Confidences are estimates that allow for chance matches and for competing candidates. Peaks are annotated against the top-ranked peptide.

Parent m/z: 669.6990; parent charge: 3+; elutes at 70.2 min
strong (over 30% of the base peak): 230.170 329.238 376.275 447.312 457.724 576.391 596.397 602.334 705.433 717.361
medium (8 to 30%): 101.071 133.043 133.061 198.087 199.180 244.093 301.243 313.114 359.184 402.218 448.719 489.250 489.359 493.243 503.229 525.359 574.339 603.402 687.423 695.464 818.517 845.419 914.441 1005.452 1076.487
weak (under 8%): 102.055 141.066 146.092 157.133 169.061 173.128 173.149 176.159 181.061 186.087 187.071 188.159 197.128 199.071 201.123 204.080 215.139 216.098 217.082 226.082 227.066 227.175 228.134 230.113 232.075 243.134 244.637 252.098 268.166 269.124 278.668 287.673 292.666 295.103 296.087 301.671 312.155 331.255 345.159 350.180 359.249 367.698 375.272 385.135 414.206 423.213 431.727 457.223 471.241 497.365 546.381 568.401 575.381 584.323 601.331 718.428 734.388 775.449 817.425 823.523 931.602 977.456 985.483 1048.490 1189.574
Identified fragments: {"376.28": "y1 +K[TMT6plex]", "489.36": "y2 +I", "576.39": "y3 +S", "705.43": "y4 +Q[Deamidated]", "818.52": "y5 +I", "931.60": "y6 +L", "402.22": "b2 +[TMT6plex]-GD", "489.25": "b3 +S", "602.33": "b4 +I", "717.36": "b5 +D", "845.42": "b6 +Q", "1005.45": "b7 +C[Carbamidomethyl]", "1076.49": "b8 +A", "1189.57": "b9 +L", "359.25": "y1-NH3", "687.42": "y4-H2O", "471.24": "b3-H2O", "584.32": "b4-H2O", "574.34": "a4", "817.43": "a6", "977.46": "a7", "1048.49": "a8", "173.13": "int(SI-CO)", "199.07": "int(Q[Deamidated]S-H2O)", "199.18": "int(LI-CO)", "201.12": "int(SI)", "204.08": "int(C[Carbamidomethyl]A-CO)", "215.14": "int(IQ[Deamidated]-CO)", "216.10": "int(DQ-CO)", "217.08": "int(Q[Deamidated]S)", "227.18": "int(LI)", "232.08": "int(C[Carbamidomethyl]A)", "243.13": "int(IQ[Deamidated])", "244.09": "int(DQ)", "345.16": "int(C[Carbamidomethyl]AL)", "101.07": "imm Q", "133.04": "imm C(cam)", "230.17": "tag ion"}
Likeliest peptide: [TMT6plex]-GDSIDQC[Carbamidomethyl]ALIQ[Deamidated]SIK[TMT6plex] (confidence 0.99)
Error: -0.4 ppm
Share of listed intensity explained: 57%
Cleavages seen: 12 of 13
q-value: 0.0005
Neutral mass: 2006.075 Da

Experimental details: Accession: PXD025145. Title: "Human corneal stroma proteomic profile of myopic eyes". Sample source (organism): Homo sapiens. Lenticule stroma pooled, SDT lysis, FASP trypsin digestion, TMT labelling (6 channels), high-pH reversed-phase fractionation; nano-LC C18, Q Exactive positive mode, data-dependent top-10 HCD. Recorded for this sample: run type: fraction series; material: corneal stroma tissue (surgical lenticule); clinical group: myopia; tmt channels: low myopia (3 pools) and high myopia (3 pools); fraction: fraction 5. Enzyme: trypsin. The instrument in this experiment was Q Exactive; ions were fragmented by HCD.